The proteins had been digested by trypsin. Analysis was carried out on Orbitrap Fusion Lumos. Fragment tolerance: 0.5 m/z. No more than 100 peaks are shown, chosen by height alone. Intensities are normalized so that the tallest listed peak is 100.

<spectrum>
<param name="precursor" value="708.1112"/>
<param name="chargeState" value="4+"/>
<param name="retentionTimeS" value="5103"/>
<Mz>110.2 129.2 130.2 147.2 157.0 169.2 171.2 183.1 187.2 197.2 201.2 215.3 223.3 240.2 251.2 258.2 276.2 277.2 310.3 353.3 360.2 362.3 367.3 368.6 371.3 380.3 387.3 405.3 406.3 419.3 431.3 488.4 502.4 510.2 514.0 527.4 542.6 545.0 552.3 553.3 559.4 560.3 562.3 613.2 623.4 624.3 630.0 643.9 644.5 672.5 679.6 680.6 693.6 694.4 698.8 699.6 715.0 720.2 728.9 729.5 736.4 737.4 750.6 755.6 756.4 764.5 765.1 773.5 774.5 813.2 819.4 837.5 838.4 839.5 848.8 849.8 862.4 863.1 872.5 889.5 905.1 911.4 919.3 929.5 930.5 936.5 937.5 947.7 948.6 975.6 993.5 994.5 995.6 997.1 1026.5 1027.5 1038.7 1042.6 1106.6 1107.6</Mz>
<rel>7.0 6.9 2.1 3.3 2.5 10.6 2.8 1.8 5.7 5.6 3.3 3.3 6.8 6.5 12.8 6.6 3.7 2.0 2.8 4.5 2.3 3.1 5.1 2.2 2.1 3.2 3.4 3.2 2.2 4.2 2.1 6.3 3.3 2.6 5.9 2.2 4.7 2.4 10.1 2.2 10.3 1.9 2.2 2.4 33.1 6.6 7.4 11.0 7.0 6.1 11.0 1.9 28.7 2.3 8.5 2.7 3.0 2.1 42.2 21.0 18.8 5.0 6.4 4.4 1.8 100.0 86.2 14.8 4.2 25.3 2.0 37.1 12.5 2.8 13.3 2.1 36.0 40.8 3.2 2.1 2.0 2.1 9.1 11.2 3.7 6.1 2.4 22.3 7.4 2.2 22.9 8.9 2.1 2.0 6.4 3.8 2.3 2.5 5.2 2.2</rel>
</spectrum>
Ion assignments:
| m/z | ion |
|---|---|
| 147.2 | y1 |
| 276.2 | y2 |
| 405.3 | y3 |
| 552.3 | y4 |
| 623.4 | y5 |
| 736.4 | y6 |
| 837.5 | y7 |
| 936.5 | y8 |
| 993.5 | y9 |
| 1106.6 | y10 |
| 251.2 | b2 |
| 380.3 | b3 |
| 527.4 | b4 |
| 889.5 | b7 |
| 1026.5 | b8 |
| 643.9 | b10^2 |
| 693.6 | b11^2 |
| 728.9 | b12^2 |
| 764.5 | b13^2 |
| 813.2 | b14^2 |
| 862.4 | b15^2 |
| 919.3 | b16^2 |
| 947.7 | b17^2 |
| 997.1 | b18^2 |
| 698.8 | b19^3 |
| 129.2 | y1-H2O |
| 258.2 | y2-H2O |
| 223.3 | a2 |
| 553.3 | y4 isotope |
| 624.3 | y5 isotope |
| 737.4 | y6 isotope |
| 838.4 | y7 isotope |
| 937.5 | y8 isotope |
| 994.5 | y9 isotope |
| 1027.5 | b8 isotope |
| 1107.6 | y10 isotope |
Interpretation: HLEFFNTHPYVAAPVLGVTLAM[Oxidation]EEK
Confidence in the match: almost certain
PTMs: oxidation on M22
Formula: C131H197N31O37S
Monoisotopic mass: 2828.4207 Da
Precursor mass error: -1.8 ppm
Share of listed intensity explained: 56%
Cleavages seen: 20 of 24
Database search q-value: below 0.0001